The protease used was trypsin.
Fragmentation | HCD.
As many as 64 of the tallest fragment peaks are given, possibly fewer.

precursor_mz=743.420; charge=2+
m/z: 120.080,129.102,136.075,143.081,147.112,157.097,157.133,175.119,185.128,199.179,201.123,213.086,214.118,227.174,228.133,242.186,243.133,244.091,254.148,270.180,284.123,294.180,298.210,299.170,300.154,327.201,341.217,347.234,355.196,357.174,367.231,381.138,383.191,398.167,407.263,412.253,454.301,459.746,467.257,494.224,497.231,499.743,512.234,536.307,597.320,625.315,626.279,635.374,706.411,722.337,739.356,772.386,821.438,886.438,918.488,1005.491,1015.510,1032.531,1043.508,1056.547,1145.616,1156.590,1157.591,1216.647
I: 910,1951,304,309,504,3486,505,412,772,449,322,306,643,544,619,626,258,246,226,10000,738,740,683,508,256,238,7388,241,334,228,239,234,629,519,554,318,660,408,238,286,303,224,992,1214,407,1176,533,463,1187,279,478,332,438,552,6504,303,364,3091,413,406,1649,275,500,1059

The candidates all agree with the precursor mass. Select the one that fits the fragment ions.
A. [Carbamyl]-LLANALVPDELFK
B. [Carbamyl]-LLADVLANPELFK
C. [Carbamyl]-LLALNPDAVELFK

C.

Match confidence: 0.90
Fragment matches: {"120.080": "Imm-F", "129.102": "a1", "147.112": "y1", "157.097": "b1", "157.133": "internal LA-CO", "185.128": "internal LA", "213.086": "internal PD", "228.133": "internal LN", "242.186": "a2", "243.133": "internal EL", "270.180": "b2", "284.123": "internal PDA", "294.180": "y2", "298.210": "internal LAL", "299.170": "internal ALN", "300.154": "internal AVE", "341.217": "b3", "383.191": "internal PDAV", "398.167": "internal NPDA", "407.263": "y3", "412.253": "internal LALN", "454.301": "b4", "459.746": "y8(2+)", "512.234": "internal PDAVE", "536.307": "y4", "625.315": "internal PDAVEL", "635.374": "y5", "706.411": "y6", "821.438": "y7", "918.488": "y8", "1015.510": "y9-NH3", "1032.531": "y9", "1145.616": "y10", "1216.647": "y11"}